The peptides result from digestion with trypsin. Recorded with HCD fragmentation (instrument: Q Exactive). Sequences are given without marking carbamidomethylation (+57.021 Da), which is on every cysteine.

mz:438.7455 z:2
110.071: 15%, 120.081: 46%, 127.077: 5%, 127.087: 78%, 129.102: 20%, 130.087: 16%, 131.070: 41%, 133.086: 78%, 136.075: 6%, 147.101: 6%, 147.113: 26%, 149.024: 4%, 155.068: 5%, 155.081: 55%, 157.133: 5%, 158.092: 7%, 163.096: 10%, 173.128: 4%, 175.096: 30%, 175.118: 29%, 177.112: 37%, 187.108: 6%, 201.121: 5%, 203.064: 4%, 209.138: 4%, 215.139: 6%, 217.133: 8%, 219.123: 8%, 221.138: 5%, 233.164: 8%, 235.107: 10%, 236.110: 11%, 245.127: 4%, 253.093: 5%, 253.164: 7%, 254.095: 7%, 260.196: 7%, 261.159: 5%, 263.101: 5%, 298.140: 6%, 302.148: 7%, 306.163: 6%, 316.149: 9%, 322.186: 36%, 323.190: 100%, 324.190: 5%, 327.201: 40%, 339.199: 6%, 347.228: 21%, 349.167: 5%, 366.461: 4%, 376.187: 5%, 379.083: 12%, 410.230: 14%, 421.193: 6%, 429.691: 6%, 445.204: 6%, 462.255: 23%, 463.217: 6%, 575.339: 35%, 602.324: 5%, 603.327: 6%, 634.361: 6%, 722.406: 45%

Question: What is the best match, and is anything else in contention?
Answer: GPFEVSIK (confidence 99%)

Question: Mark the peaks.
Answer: 120.081 imm F, 127.087 a2, 129.102 y1-H2O, 130.087 y1-NH3, 147.113 y1, 155.081 b2, 215.139 y4-NH3(2+), 260.196 y2, 298.140 internal-EVS-H2O, 302.148 b3, 316.149 internal-EVS, 347.228 y3, 376.187 internal-FEV, 410.230 y7(2+), 463.217 internal-FEVS, 575.339 y5, 722.406 y6

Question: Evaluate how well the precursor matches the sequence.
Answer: The error is +1.3 ppm relative to the theoretical m/z of 438.7449.

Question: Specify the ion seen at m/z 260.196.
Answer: The m/z 260.196 peak is y2, meaning the last 2 residues (IK), charge 1+.